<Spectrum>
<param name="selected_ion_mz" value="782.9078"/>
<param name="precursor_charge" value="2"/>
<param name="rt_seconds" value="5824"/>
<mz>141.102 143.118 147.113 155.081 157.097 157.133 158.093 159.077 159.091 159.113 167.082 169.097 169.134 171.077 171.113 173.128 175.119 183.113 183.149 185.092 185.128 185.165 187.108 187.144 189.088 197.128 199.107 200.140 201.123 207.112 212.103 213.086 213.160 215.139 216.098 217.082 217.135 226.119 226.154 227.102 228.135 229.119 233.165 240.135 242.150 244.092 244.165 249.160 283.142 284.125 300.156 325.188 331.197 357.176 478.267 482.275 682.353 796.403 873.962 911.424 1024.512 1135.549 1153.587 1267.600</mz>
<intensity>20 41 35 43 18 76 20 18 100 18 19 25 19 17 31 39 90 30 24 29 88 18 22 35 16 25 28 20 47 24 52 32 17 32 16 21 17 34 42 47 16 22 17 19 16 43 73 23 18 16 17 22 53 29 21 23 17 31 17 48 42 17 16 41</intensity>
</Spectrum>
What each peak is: 147.113 y1, 157.133 a2, 185.128 b2, 226.154 y2-H2O, 244.165 y2, 300.156 int AID, 331.197 y3, 357.176 int IDQ, 478.267 y4, 682.353 y6, 796.403 y7, 911.424 y8, 1024.512 y9, 1135.549 y10-NH3, 1267.600 y11
Proposed peptide: LAIDQIDNGFFSPK (0.99)
PTMs: none | Mass error: +4.9 ppm | Bond coverage: 10 of 13 | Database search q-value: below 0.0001 | Protein match: Alpha-1,4 glucan phosphorylase (PYGL, A0A9L0TSV9) | Taxon: Equus caballus | Residues whose order the peaks leave open: L1-A2, D4-Q5, G9-F10

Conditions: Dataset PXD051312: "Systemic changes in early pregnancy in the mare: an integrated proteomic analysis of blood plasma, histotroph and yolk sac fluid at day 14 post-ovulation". Source organism: Equus caballus. Plasma lysed in Na2CO3 with inhibitors, sonicated, urea/thiourea denatured, reduced (DTT), alkylated (iodoacetamide), Lys-C/trypsin digested, lipids precipitated with formic acid, desalted; processed in batches of 12; LC-MS/MS on Orbitrap (Exactive Plus / Exploris 480). Protease: trypsin. The spectra were recorded with HCD fragmentation.